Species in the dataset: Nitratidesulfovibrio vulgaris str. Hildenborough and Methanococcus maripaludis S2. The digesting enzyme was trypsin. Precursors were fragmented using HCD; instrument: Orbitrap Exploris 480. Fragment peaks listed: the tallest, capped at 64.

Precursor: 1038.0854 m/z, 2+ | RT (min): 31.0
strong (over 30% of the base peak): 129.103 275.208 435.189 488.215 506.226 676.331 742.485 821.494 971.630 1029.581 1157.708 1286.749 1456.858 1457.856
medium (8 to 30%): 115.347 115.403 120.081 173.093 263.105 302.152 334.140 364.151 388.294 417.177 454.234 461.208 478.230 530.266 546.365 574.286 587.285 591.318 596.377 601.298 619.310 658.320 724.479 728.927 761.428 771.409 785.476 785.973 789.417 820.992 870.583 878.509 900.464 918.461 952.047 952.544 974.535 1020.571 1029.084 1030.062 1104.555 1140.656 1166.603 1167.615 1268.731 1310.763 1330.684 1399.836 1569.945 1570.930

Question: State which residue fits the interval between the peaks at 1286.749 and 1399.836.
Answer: That is a gap of 113.087, so it matches leucine or isoleucine (L/I) (residue mass 113.084).

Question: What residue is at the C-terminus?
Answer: K = lysine.

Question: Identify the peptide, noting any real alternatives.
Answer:
1. ATFDALGIEWTKPVGTIKK, 0.99

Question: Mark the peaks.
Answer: y2 275.208 | y3 388.294 | y5 546.365 | y7 742.485 | y8 870.583 | y9 971.630 | y10 1157.708 | y11 1286.749 | y12 1399.836 | y13 1456.858 | y13²⁺ 728.927 | y14 1569.945 | y14²⁺ 785.476 | y15²⁺ 820.992 | y16²⁺ 878.509 | y17²⁺ 952.047 | b2 173.093 | b4 435.189 | b5 506.226 | b6 619.310 | b7 676.331 | b8 789.417 | b9 918.461 | y1-H2O 129.103 | y7-H2O 724.479 | y11-H2O 1268.731 | b3-H2O 302.152 | b4-H2O 417.177 | b5-H2O 488.215 | b6-H2O 601.298 | b7-H2O 658.320 | b8-H2O 771.409 | a5 478.230 | a6 591.318 | p-H2O²⁺ 1029.084 | p-NH3²⁺ 1029.581 | FD internal 263.105 | FDA internal 334.140 | TFD internal 364.151 | IEWT internal 530.266 | PVGTIK internal 596.377 | imm. F 120.081 | y14²⁺ 13C 785.973 | y15²⁺ 13C 821.494 | y13 13C 1457.856

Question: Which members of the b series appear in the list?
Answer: b2, b4, b5, b6, b7, b8 and b9.